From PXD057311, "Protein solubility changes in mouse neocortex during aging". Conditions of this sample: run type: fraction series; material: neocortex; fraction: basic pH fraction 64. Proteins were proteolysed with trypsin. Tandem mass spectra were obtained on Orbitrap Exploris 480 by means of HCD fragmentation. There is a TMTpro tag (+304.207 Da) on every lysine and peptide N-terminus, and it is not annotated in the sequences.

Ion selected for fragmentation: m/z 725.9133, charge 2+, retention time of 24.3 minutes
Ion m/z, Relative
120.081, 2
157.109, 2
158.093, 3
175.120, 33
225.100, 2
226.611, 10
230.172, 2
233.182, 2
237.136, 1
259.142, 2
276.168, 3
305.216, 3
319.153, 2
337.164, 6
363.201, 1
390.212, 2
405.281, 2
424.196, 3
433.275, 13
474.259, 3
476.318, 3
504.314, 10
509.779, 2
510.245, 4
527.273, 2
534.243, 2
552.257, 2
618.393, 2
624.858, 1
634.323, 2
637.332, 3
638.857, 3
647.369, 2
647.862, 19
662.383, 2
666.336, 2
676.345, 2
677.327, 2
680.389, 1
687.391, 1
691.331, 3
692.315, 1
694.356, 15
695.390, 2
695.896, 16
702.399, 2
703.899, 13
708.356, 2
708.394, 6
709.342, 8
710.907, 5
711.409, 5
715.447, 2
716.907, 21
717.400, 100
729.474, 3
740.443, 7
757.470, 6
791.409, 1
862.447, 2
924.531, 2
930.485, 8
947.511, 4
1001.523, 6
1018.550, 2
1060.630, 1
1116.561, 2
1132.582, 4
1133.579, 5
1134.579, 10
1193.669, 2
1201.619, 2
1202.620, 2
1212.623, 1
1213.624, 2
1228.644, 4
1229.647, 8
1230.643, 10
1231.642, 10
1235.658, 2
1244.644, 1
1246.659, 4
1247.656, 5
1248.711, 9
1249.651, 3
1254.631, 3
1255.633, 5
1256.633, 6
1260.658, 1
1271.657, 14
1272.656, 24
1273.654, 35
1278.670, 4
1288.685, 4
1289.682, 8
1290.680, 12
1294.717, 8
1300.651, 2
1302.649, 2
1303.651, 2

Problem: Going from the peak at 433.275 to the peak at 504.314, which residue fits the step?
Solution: The gap amounts to 71.039; the matching residue is alanine (A) at residue mass 71.037.

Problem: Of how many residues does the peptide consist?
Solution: Its length is 10 residues.

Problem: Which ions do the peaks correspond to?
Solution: y1 at 175.120; y2 at 276.168; y3 at 363.201; y6 at 694.356; y8 at 947.511; y8^2 at 474.259; y9 at 1018.550; y9^2 at 509.779; b1 at 433.275; b2 at 504.314; b4 at 757.470; b9^2 at 638.857; y1-18 at 157.109; y1-17 at 158.093; y2-17 at 259.142; y6-18 at 676.345; y6-17 at 677.327; y8-17 at 930.485; y9-17 at 1001.523; b4-17 at 740.443; b6-17 at 924.531; a1 at 405.281; a2 at 476.318; a4 at 729.474; precursor-18^2 at 716.907; precursor-17^2 at 717.400; imm. F at 120.081; intact tag at 305.216

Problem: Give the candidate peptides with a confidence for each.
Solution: QAPRPSFSTR, near certain, 99%

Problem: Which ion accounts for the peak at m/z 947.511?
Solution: Ion y8 is the peak at m/z 947.511: the last 8 residues (PRPSFSTR), charge 1+.

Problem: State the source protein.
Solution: Synaptopodin (Synpo, Q8CC35), residues 904 to 913.